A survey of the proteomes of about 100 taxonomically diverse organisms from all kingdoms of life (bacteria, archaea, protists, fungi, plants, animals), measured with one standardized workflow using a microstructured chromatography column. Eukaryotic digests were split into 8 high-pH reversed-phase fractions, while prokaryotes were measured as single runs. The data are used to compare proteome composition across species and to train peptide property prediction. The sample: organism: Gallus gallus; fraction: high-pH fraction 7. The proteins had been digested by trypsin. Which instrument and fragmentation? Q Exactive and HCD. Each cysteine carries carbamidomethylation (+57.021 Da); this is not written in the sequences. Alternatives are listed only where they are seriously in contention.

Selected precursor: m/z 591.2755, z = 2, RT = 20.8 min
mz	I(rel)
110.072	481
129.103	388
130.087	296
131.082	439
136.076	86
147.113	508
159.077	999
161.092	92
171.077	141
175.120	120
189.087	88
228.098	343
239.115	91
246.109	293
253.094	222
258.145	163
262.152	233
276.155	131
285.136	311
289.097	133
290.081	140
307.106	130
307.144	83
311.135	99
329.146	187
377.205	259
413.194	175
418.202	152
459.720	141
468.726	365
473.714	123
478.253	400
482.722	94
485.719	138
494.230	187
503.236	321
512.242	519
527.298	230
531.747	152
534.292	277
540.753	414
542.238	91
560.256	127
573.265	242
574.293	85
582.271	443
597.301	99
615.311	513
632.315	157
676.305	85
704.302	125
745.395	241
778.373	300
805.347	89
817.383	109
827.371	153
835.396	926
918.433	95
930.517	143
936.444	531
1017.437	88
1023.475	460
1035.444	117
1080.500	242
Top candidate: TGSTGYHTTEK (99%)
Elemental formula: C49H76N14O20
Backbone bonds with an ion: 10 of 10
Measured neutral mass: 1180.536 Da
Fragment annotation:
147.113 → y1
276.155 → y2
377.205 → y3
478.253 → y4
615.311 → y5
778.373 → y6
835.396 → y7
418.202 → y7^2
936.444 → y8
468.726 → y8^2
1023.475 → y9
512.242 → y9^2
1080.500 → y10
540.753 → y10^2
159.077 → b2
246.109 → b3
704.302 → b7
805.347 → b8
1035.444 → b10
129.103 → y1-18
130.087 → y1-17
258.145 → y2-18
597.301 → y5-18
817.383 → y7-18
918.433 → y8-18
459.720 → y8-18^2
503.236 → y9-18^2
531.747 → y10-18^2
228.098 → b3-18
329.146 → b4-18
1017.437 → b10-18
131.082 → a2
676.305 → a7
582.271 → precursor-18^2
161.092 → internal-ST-28
171.077 → internal-ST-18
189.087 → internal-ST
239.115 → internal-HT
110.072 → imm. H
136.076 → imm. Y